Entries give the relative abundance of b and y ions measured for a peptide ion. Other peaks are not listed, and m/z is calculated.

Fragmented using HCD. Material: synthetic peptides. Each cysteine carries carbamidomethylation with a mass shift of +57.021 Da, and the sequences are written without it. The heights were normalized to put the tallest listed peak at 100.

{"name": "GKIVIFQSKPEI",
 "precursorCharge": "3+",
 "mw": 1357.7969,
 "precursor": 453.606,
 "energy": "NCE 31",
 "peaks": [[358.197, 100, "y3+"], [511.360, 71, "b5+"], [398.276, 67, "b4+"], [573.324, 53, "y5+"], [132.102, 41, "y1+"], [658.429, 37, "b6+"], [299.208, 26, "b3+"], [701.383, 21, "y6+"], [186.124, 21, "b2+"], [614.358, 12, "b11++"]]}

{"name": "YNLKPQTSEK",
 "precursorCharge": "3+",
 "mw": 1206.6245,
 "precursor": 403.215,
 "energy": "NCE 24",
 "peaks": [[522.788, 100, "y9++"], [689.346, 92, "y6+"], [465.766, 31, "y8++"], [409.224, 29, "y7++"], [278.114, 19, "b2+"], [345.177, 17, "y6++"], [147.113, 11, "y1+"], [464.235, 10, "y4+"], [817.441, 9, "y7+"], [363.187, 6, "y3+"], [592.294, 2, "y5+"], [276.155, 2, "y2+"], [391.198, 1, "b3+"], [372.706, 1, "b6++"], [232.621, 1, "y4++"], [182.097, 1, "y3++"], [308.676, 1, "b5++"], [930.525, 1, "y8+"], [744.404, 1, "b6+"], [845.452, 1, "b7+"], [932.484, 1, "b8+"], [423.229, 1, "b7++"], [531.267, 1, "b9++"], [260.150, 1, "b4++"]]}

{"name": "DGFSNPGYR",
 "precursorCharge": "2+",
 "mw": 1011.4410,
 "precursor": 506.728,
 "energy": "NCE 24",
 "peaks": [[492.257, 100, "y4+"], [693.331, 97, "y6+"], [606.299, 32, "y5+"], [320.124, 21, "b3+"], [420.704, 15, "y7++"], [840.400, 14, "y7+"], [407.156, 7, "b4+"], [395.204, 5, "y3+"], [173.056, 5, "b2+"], [521.199, 5, "b5+"], [175.119, 5, "y1+"], [338.182, 2, "y2+"], [303.653, 2, "y5++"], [449.214, 1, "y8++"], [246.632, 1, "y4++"], [347.169, 1, "y6++"], [897.421, 1, "y8+"]]}

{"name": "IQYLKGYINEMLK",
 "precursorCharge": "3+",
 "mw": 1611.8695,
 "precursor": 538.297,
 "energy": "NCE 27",
 "peaks": [[686.371, 100, "y11++"], [750.400, 43, "y12++"], [520.280, 27, "y4+"], [548.297, 22, "y9++"], [147.113, 21, "y1+"], [967.492, 19, "y8+"], [242.150, 18, "b2+"], [604.839, 12, "y10++"], [634.323, 11, "y5+"], [747.407, 9, "y6+"]]}

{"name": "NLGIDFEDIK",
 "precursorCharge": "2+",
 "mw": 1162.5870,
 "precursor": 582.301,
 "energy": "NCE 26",
 "peaks": [[936.467, 100, "y8+"], [228.134, 33, "b2+"], [766.362, 28, "y6+"], [285.156, 15, "b3+"], [879.446, 11, "y7+"], [260.197, 7, "y2+"], [651.335, 6, "y5+"], [525.279, 4, "y9++"], [147.113, 2, "y1+"], [398.240, 2, "b4+"], [375.224, 2, "y3+"], [504.266, 2, "y4+"], [1049.551, 1, "y9+"], [440.227, 1, "y7++"], [904.405, 1, "b8+"], [513.267, 1, "b5+"], [468.737, 1, "y8++"], [789.378, 1, "b7+"]]}

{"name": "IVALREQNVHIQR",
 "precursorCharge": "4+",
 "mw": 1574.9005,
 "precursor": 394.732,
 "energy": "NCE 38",
 "peaks": [[416.262, 100, "y3+"], [553.320, 88, "y4+"], [175.119, 62, "y1+"], [303.178, 38, "y2+"], [682.381, 36, "y11++"], [277.164, 30, "y4++"], [646.863, 15, "y10++"], [652.389, 12, "y5+"], [766.432, 11, "y6+"], [894.490, 9, "y7+"], [1023.533, 5, "y8+"], [213.160, 4, "b2+"], [383.720, 3, "y6++"], [590.321, 3, "y9++"]]}

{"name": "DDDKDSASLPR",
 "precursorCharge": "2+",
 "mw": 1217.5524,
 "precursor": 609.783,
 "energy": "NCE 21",
 "peaks": [[494.757, 100, "y9++"], [745.384, 38, "y7+"], [552.270, 37, "y10++"], [630.357, 27, "y6+"], [437.243, 25, "y8++"], [589.210, 18, "b5+"], [272.172, 16, "y2+"], [472.288, 9, "y4+"], [543.325, 7, "y5+"], [947.395, 6, "b9+"], [747.279, 6, "b7+"], [474.183, 6, "b4+"], [385.256, 5, "y3+"], [676.242, 5, "b6+"], [873.479, 3, "y8+"], [346.088, 3, "b3+"], [231.061, 2, "b2+"], [175.119, 2, "y1+"]]}

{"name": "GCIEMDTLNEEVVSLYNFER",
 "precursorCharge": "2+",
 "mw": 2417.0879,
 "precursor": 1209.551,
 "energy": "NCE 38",
 "peaks": [[218.059, 100, "b2+"], [928.452, 68, "y7+"], [175.119, 62, "y1+"], [460.186, 44, "b4+"], [1027.521, 44, "y8+"], [565.273, 35, "y4+"], [1255.632, 30, "y10+"], [728.336, 28, "y5+"], [1498.717, 25, "y12+"], [331.143, 24, "b3+"], [1126.589, 23, "y9+"], [841.420, 17, "y6+"], [1384.674, 13, "y11+"], [304.162, 13, "y2+"], [451.230, 8, "y3+"], [1712.849, 6, "y14+"]]}

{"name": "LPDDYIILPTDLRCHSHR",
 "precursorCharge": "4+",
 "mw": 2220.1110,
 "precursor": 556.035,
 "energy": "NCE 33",
 "peaks": [[639.810, 100, "y10++"], [483.246, 28, "y7++"], [717.345, 27, "b6+"], [604.261, 18, "b5+"], [696.352, 18, "y11++"], [426.876, 16, "y10+++"], [591.283, 13, "y9++"], [752.894, 10, "y12++"], [175.119, 9, "y1+"], [830.429, 9, "b7+"], [540.759, 5, "y8++"], [441.198, 4, "b4+"], [536.269, 2, "y4+"], [809.436, 2, "y13++"], [703.350, 2, "y17+++"], [399.210, 2, "y3+"], [948.481, 1, "y15++"], [211.144, 1, "b2+"], [965.485, 1, "y7+"], [594.314, 1, "y14+++"], [464.570, 1, "y11+++"], [426.704, 1, "y6++"], [200.109, 1, "y3++"]]}

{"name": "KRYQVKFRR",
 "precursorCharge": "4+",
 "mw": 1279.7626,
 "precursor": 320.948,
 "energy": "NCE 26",
 "peaks": [[384.896, 100, "y8+++"], [353.230, 44, "y5++"], [303.695, 34, "y4++"], [498.791, 26, "y7++"], [175.119, 21, "y1+"], [417.259, 9, "y6++"], [166.114, 4, "y2++"]]}

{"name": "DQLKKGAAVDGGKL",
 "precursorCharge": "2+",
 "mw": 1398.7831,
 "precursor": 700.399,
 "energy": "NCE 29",
 "peaks": [[634.852, 100, "b13++"], [244.093, 67, "b2+"], [374.240, 48, "y4+"], [915.526, 40, "y10+"], [787.431, 34, "y9+"], [1026.558, 30, "b10+"], [357.177, 24, "b3+"], [642.885, 23, "y13++"], [1043.621, 21, "y11+"], [489.267, 15, "y5+"], [260.197, 15, "y2+"], [578.856, 14, "y12++"], [613.367, 11, "b5+"], [1140.601, 11, "b12+"], [911.531, 10, "b9+"], [659.372, 8, "y7+"], [522.314, 7, "y11++"], [542.293, 7, "b11++"], [513.783, 7, "b10++"]]}

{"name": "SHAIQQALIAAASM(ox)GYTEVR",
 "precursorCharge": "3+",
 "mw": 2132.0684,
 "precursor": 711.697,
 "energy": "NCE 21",
 "peaks": [[517.293, 100, "b10++"], [552.812, 93, "b11++"], [958.430, 86, "y8+"], [481.775, 79, "b9++"], [724.362, 69, "y6+"], [1029.467, 59, "y9+"], [588.330, 56, "b12++"], [849.458, 52, "b8+"], [425.233, 46, "b8++"], [1100.504, 42, "y10+"], [1171.541, 35, "y11+"], [962.542, 33, "b9+"], [871.398, 32, "y7+"], [504.278, 29, "y4+"], [586.274, 28, "y11++"], [479.719, 27, "y8++"], [1033.579, 23, "b10+"], [274.187, 21, "y2+"], [1104.616, 19, "b11+"], [736.374, 19, "b7+"], [550.756, 19, "y10++"], [368.690, 18, "b7++"], [515.237, 18, "y9++"], [667.341, 18, "y5+"], [642.816, 18, "y12++"], [175.119, 17, "y1+"], [631.846, 16, "b13++"], [403.230, 15, "y3+"], [705.364, 13, "b14++"], [815.406, 11, "b16++"], [930.451, 10, "b18++"], [733.875, 10, "b15++"], [436.203, 10, "y7++"], [1175.653, 9, "b12+"], [1284.625, 9, "y12+"], [979.986, 9, "b19++"], [865.930, 8, "b17++"], [537.278, 5, "b5+"], [225.098, 5, "b2+"]]}

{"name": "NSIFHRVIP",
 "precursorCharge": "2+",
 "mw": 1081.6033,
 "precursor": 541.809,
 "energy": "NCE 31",
 "peaks": [[768.452, 100, "y6+"], [427.735, 92, "b7++"], [116.071, 85, "y1+"], [378.201, 47, "b6++"], [621.383, 44, "y5+"], [968.568, 33, "y8+"], [484.787, 32, "y8++"], [967.547, 30, "b8+"], [484.277, 30, "b8++"]]}

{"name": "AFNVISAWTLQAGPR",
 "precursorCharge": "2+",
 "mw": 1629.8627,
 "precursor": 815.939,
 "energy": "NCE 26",
 "peaks": [[1086.569, 100, "y10+"], [1199.653, 57, "y11+"], [928.500, 48, "y8+"], [432.224, 45, "b4+"], [333.156, 44, "b3+"], [999.537, 29, "y9+"], [742.421, 28, "y7+"], [528.289, 16, "y5+"], [641.373, 14, "y6+"], [329.193, 11, "y3+"], [400.230, 11, "y4+"], [545.308, 11, "b5+"], [219.113, 8, "b2+"], [1298.722, 6, "y12+"], [272.172, 5, "y2+"], [632.340, 4, "b6+"], [703.377, 3, "b7+"], [889.457, 3, "b8+"], [1412.765, 2, "y13+"], [990.504, 2, "b9+"], [1302.684, 2, "b12+"], [1231.647, 1, "b11+"], [600.330, 1, "y11++"], [175.119, 1, "y1+"], [1103.588, 1, "b10+"], [706.886, 1, "y13++"]]}